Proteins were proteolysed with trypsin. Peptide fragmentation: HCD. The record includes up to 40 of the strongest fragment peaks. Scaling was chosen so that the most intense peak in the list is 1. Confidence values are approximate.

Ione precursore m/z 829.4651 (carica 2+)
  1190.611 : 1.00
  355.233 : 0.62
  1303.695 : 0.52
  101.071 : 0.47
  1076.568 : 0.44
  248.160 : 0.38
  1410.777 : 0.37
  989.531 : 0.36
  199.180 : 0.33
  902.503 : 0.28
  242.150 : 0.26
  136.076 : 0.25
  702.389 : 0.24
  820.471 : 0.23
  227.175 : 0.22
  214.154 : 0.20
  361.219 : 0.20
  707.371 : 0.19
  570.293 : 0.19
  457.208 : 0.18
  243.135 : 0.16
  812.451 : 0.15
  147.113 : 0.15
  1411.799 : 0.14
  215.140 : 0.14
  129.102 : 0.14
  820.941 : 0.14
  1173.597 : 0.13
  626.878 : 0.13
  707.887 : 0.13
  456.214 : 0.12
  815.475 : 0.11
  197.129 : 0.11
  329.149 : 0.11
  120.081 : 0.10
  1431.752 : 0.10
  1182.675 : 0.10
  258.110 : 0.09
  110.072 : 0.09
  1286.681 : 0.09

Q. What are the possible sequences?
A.
  LLQINSSSINNLSVR (almost certain, 99%)

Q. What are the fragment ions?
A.
m/z 361.219: y_3
m/z 702.389: y_6
m/z 815.475: y_7
m/z 902.503: y_8
m/z 989.531: y_9
m/z 1076.568: y_10
m/z 1190.611: y_11
m/z 1303.695: y_12
m/z 1431.752: y_13
m/z 227.175: b_2
m/z 355.233: b_3
m/z 707.371: y_13-H2O²⁺
m/z 199.180: a_2
m/z 214.154: int. LQ-CO
m/z 242.150: int. LQ
m/z 101.071: Imm-Q

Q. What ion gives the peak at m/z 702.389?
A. Ion: y_6. m/z: 702.389. Corresponds to the last 6 residues (NNLSVR), charge 1+.